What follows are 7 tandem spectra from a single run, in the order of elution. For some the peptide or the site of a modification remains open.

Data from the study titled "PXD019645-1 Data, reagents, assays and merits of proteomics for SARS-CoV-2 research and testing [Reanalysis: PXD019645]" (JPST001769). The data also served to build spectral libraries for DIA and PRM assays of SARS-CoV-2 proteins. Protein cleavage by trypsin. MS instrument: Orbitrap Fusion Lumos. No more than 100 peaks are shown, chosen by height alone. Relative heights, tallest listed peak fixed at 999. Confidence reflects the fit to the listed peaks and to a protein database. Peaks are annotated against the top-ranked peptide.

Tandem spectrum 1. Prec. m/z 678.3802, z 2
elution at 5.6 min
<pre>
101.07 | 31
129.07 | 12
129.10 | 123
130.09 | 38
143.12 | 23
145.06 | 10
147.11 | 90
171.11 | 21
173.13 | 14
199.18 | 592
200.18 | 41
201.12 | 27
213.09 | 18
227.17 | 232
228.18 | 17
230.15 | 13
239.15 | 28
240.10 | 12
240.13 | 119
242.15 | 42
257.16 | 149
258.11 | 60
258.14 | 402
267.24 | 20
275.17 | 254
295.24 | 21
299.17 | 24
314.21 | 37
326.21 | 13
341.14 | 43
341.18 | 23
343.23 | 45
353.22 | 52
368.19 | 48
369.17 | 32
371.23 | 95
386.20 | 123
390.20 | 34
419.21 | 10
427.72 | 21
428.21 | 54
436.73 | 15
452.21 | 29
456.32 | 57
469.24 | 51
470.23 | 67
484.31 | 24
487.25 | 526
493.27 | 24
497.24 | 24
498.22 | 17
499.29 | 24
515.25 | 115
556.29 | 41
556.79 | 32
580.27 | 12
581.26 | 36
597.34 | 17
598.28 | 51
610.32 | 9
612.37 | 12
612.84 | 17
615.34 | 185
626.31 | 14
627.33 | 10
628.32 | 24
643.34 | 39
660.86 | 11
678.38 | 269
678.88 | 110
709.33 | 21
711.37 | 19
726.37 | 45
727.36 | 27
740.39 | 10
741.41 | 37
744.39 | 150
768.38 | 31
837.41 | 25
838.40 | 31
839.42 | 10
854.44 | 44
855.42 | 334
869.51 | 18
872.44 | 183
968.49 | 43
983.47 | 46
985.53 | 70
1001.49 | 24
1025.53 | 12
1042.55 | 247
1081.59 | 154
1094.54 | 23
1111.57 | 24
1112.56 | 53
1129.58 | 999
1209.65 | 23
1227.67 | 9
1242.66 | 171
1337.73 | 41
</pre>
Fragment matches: immonium Q (101.07), y1-H2O (129.10), y1-NH3 (130.09), internal GL-CO (143.12), internal SG (145.06), y1 (147.11), internal GL (171.11), internal LS-CO (173.13), a2 (199.18), a2 M+1 (200.18), internal LS (201.12), internal PD (213.09), b2 (227.17), b2 M+1 (228.18), internal QE-H2O (240.10), internal LQ (242.15), y2-H2O (257.16), internal QE (258.11), y2-NH3 (258.14), y2 (275.17), internal GLQ (299.17), b3 (314.21), internal KPD (341.18), a4 (343.23), b4-H2O (353.22), internal QEK-H2O (368.19), b4 (371.23), internal QEK (386.20), y3 (390.20), y7-H2O²⁺ (427.72), y7-NH3²⁺ (428.21), y7²⁺ (436.73), a5 (456.32), y4-H2O (469.24), y4-NH3 (470.23), b5 (484.31), y4 (487.25), y8²⁺ (493.27), internal LQEK (499.29), y10-H2O²⁺ (556.29), y10-NH3²⁺ (556.79), y5-H2O (597.34), b6 (612.37), y11-H2O²⁺ (612.84), y5 (615.34), prec²⁺ (678.38), y6-H2O (726.37), y6-NH3 (727.36), b7 (741.41), y6 (744.39), y7-H2O (854.44), y7-NH3 (855.42), b8 (869.51), y7 (872.44), y8 (985.53), y9-NH3 (1025.53), y9 (1042.55), b10 (1081.59), y10-H2O (1111.57), y10-NH3 (1112.56), y10 (1129.58), b11 (1209.65), y11 (1242.66)
Proposed peptide: LLSGLQEKPDQK (confidence 0.99)
Share of listed intensity explained: 85%

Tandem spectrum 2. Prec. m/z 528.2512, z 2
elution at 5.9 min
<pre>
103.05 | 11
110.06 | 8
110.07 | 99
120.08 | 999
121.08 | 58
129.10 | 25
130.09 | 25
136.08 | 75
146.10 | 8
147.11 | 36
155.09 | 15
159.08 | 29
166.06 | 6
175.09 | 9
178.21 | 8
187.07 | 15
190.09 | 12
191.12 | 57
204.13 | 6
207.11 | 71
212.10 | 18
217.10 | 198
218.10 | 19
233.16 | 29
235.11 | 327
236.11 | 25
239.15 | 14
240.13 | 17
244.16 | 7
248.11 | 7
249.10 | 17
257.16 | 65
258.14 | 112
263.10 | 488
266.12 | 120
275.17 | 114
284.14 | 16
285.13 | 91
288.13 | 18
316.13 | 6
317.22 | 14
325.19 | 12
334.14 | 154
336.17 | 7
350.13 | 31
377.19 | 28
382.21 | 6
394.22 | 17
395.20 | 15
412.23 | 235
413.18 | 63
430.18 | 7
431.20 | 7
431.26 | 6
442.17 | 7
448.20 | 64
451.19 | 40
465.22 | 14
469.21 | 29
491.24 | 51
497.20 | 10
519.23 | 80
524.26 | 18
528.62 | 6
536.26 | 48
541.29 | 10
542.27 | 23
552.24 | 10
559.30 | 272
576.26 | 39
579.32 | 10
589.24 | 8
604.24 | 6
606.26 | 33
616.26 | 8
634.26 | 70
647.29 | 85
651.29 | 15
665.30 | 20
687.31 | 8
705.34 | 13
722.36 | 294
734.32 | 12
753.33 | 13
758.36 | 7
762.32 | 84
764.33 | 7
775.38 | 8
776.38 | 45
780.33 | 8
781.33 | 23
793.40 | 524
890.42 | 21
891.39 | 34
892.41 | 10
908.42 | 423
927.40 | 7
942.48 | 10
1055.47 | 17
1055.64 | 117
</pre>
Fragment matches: immonium H (110.07), immonium F (120.08), immonium F M+1 (121.08), y1-H2O (129.10), y1-NH3 (130.09), immonium Y (136.08), y1 (147.11), internal DA-CO (159.08), internal DA (187.07), a2 (235.11), a2 M+1 (236.11), y2-H2O (257.16), y2-NH3 (258.14), b2 (263.10), internal HQ (266.12), y2 (275.17), internal FH (285.13), b3-H2O (316.13), b3 (334.14), internal DAY (350.13), y3-H2O (394.22), y3-NH3 (395.20), y3 (412.23), internal YFH (448.20), a4 (469.21), b4 (497.20), internal AYFH (519.23), y4-H2O (541.29), y4-NH3 (542.27), y4 (559.30), internal YFHQ (576.26), y5-NH3 (705.34), y5 (722.36), a6 (753.33), b6 (781.33), y6 (793.40), y7-H2O (890.42), y7 (908.42)
Proposed peptide: FDAYFHQK (confidence 0.99)
Share of listed intensity explained: 76%

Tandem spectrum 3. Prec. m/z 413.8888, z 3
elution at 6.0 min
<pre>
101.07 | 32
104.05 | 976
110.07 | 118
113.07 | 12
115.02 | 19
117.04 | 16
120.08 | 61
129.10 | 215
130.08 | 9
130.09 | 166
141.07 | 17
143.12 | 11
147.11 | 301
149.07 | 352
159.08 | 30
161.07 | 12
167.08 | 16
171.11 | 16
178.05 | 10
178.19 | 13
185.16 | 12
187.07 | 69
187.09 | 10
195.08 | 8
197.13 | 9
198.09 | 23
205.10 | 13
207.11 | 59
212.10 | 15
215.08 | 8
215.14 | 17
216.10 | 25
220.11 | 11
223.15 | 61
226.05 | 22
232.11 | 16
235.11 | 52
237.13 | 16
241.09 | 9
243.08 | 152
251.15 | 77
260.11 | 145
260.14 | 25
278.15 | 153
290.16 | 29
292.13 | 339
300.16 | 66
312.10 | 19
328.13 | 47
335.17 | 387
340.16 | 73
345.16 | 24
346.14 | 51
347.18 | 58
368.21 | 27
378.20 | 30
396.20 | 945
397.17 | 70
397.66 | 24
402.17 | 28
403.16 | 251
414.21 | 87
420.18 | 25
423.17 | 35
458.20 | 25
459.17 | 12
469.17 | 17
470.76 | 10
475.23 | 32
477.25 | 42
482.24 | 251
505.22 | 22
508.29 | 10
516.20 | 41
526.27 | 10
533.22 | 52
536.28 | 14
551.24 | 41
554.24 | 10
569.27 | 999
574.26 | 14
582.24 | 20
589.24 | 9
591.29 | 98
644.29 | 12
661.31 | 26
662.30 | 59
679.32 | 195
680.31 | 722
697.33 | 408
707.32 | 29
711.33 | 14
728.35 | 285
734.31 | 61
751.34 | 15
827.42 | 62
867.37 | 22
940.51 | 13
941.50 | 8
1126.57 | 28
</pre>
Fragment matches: immonium H (110.07), y1-H2O (129.10), y1-NH3 (130.09), a2 (143.12), y1 (147.11), b2 (171.11), b3 (300.16), y8²⁺ (470.76), y4 (477.25), y9-H2O²⁺ (526.27), y5-NH3 (574.26), y5 (591.29), y6-NH3 (711.33), y6 (728.35), y7 (827.42), y8 (940.51), y10 (1126.57)
Proposed peptide: LGELVHNGC[+57.0215]IK (confidence 0.90)
Share of listed intensity explained: 15%

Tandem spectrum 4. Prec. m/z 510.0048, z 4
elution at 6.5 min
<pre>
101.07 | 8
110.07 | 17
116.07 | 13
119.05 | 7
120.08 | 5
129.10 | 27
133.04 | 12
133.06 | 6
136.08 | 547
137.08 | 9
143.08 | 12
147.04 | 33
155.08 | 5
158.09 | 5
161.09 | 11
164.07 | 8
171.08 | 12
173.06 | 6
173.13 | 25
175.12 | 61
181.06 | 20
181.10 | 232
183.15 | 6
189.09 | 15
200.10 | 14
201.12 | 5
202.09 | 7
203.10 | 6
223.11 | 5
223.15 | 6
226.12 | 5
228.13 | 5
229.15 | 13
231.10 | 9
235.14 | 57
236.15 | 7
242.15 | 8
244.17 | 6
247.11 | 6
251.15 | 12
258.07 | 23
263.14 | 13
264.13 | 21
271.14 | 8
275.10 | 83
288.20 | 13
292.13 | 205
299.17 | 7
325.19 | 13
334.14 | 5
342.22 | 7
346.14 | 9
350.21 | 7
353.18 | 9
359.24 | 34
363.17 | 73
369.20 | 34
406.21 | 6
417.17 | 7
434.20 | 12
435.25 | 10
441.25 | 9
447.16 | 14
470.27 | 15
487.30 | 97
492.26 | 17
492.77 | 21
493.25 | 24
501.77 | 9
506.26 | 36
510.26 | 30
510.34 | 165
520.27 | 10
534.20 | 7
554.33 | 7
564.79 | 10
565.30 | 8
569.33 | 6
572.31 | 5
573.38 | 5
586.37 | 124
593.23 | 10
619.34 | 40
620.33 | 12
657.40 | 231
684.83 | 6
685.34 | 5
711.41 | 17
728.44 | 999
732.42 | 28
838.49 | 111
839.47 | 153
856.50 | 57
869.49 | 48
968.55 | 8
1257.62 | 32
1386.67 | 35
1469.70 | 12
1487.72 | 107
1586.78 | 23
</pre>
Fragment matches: immonium H (110.07), immonium C(cam) (133.04), immonium Y (136.08), immonium Y M+1 (137.08), y1-NH3 (158.09), y1 (175.12), a2 (235.14), a2 M+1 (236.15), b2 (263.14), y3 (369.20), y7²⁺ (435.25), y4 (506.26), y9²⁺ (564.79), y5 (619.34), y11-H2O²⁺ (684.83), y6 (732.42), y7 (869.49), y8 (968.55), y10 (1257.62), y11 (1386.67), y12-H2O (1469.70), y12 (1487.72), y13 (1586.78)
Proposed peptide: VYSTVTEEC[+57.0215]VHILHGHR (confidence 0.99)
Share of listed intensity explained: 26%

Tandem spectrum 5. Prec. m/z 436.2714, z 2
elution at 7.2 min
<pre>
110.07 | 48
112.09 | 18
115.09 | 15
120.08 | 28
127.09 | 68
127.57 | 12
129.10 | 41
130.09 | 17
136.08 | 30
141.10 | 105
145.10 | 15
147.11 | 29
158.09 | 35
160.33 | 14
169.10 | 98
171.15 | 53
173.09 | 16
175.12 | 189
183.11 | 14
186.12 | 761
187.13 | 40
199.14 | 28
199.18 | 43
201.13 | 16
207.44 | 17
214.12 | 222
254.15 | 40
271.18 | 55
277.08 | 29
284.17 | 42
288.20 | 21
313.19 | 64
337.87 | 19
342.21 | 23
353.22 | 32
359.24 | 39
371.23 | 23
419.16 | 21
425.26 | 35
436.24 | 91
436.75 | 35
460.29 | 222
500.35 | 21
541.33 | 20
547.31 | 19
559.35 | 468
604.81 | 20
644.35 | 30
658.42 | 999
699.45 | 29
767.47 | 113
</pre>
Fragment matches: immonium R-NH3 (112.09), internal TA-CO (145.10), y1-NH3 (158.09), internal VV-CO (171.15), internal TA (173.09), y1 (175.12), a2 (186.12), a2 M+1 (187.13), internal VV (199.14), b2 (214.12), y2-NH3 (271.18), y2 (288.20), b3 (313.19), y3-NH3 (342.21), y3 (359.24), internal VVTA (371.23), y4 (460.29), y5 (559.35), y6 (658.42)
Proposed peptide: NVVVTAIR (confidence 0.99)
Share of listed intensity explained: 73%

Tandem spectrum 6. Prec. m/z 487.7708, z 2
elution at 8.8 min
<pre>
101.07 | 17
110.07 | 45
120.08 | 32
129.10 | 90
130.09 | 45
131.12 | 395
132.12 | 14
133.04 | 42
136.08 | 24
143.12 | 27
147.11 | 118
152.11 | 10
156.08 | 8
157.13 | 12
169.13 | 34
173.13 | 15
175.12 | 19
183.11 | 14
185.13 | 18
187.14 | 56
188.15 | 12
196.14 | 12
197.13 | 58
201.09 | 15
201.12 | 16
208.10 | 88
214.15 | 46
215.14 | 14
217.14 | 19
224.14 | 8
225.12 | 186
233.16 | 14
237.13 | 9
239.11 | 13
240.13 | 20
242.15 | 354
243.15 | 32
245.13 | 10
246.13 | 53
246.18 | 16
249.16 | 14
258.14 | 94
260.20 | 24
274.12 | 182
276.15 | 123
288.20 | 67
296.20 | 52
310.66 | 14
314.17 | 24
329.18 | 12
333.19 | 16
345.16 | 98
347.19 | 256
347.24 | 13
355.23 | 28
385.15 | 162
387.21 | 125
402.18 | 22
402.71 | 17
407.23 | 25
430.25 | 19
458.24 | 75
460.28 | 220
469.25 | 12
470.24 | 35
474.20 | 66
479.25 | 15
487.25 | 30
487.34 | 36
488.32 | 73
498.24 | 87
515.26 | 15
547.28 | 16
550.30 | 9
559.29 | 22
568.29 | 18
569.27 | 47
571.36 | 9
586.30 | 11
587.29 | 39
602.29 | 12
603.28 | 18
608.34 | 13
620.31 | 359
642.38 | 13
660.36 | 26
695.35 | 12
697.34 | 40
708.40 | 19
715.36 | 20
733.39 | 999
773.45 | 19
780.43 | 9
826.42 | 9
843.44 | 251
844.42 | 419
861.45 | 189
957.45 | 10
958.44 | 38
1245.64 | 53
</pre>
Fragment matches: immonium Q (101.07), y1-H2O (129.10), y1-NH3 (130.09), immonium C(cam) (133.04), y1 (147.11), internal LA-CO (157.13), internal LA (185.13), internal AE (201.09), a2 (214.15), b2-H2O (224.14), b2-NH3 (225.12), b2 (242.15), b2 M+1 (243.15), internal LC[+57.0215]-CO (246.13), y2-H2O (258.14), internal LC[+57.0215] (274.12), y2 (276.15), y5²⁺ (310.66), internal LAE (314.17), y3-H2O (329.18), internal C[+57.0215]LA (345.16), y3 (347.19), b3 (355.23), internal LC[+57.0215]L (387.21), internal QLC[+57.0215] (402.18), internal LC[+57.0215]LA (458.24), y4 (460.28), internal C[+57.0215]LAE (474.20), prec-NH3²⁺ (479.25), b4-NH3 (498.24), b4 (515.26), y5-H2O (602.29), y5-NH3 (603.28), y5 (620.31), y6 (733.39), y7-H2O (843.44), y7-NH3 (844.42), y7 (861.45)
Proposed peptide: LQLC[+57.0215]LAEK (confidence 0.99)
Share of listed intensity explained: 70%

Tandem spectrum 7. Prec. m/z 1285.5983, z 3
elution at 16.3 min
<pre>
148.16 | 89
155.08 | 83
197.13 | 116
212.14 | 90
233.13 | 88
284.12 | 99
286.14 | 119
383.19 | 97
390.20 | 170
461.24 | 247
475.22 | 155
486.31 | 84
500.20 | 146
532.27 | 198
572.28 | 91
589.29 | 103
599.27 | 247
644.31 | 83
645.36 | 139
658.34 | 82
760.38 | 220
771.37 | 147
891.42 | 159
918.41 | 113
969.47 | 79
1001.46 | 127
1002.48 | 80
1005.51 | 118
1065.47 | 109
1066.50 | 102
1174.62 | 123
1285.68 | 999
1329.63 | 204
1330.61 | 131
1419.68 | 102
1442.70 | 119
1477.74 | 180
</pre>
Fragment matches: internal GP (155.08), internal PEG (284.12), internal AVD (286.14), internal PAVD (383.19), y3 (390.20), y4 (461.24), internal PYVD (475.22), y5 (532.27), y6 (645.36), y7 (760.38), b7 (771.37), y8 (891.42), b8 (918.41), y20-H2O²⁺ (1001.46), b9 (1065.47), y11 (1174.62), b12-H2O (1330.61), y14 (1419.68)
Proposed peptide: MKPAVDEM[+15.9949]FPEGAGPYVDLDEAGGSTGLLMDLAANEK (confidence 0.60); alternatively M[+15.9949]KPAVDEMFPEGAGPYVDLDEAGGSTGLLMDLAANEK (confidence 0.30)